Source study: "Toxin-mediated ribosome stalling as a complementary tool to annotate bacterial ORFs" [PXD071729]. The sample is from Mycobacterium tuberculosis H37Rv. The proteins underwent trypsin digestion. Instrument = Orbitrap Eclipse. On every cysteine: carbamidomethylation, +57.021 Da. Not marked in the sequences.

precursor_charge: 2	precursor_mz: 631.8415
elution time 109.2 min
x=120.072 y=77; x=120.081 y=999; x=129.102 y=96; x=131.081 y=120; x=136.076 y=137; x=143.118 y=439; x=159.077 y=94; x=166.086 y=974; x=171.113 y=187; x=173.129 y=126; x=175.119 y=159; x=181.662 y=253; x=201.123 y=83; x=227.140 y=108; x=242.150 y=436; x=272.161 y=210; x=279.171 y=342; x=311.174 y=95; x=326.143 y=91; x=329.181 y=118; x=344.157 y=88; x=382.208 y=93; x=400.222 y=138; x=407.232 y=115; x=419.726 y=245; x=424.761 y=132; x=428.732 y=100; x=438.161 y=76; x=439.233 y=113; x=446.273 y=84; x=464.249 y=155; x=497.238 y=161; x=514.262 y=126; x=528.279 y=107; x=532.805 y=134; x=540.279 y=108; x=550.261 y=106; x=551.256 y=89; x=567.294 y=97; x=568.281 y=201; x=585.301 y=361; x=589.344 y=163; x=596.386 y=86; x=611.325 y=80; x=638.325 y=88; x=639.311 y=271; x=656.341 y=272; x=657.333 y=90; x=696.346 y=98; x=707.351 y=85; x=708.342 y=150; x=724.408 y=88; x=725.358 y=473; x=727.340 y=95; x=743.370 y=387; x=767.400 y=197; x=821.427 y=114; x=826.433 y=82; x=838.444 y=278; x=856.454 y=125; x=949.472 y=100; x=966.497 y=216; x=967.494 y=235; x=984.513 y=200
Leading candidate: SALQNAASIAGLF
How sure: high, 99%
Modified residues: none | Elemental formula: C56H91N15O18 | Theoretical neutral mass: 1261.6667 Da | Precursor error: +1.4 ppm | Explained intensity: 66% | Bond coverage: 10 of 12 | Species: Mycobacterium tuberculosis | Termini: one end was not made by the enzyme | Order not fixed by the main ion series: S1-A2, A10-G11
Matched peaks:
120.08,imm. F
131.08,a2+
143.12,internal GL-CO
159.08,b2+
166.09,y1+
171.11,internal GL
173.13,internal SI-CO
201.12,internal SI
242.15,internal LQ
272.16,b3+
279.17,y2+
329.18,internal SIAG
344.16,internal NAAS
382.21,b4-H2O+
400.22,b4+
407.23,y4+
497.24,b5-NH3+
514.26,b5+
567.29,b6-H2O+
585.30,b6+
638.33,b7-H2O+
639.31,b7-NH3+
656.34,b7+
725.36,b8-H2O+
743.37,b8+
838.44,b9-H2O+
856.45,b9+
966.50,b11-H2O+
967.49,b11-NH3+
984.51,b11+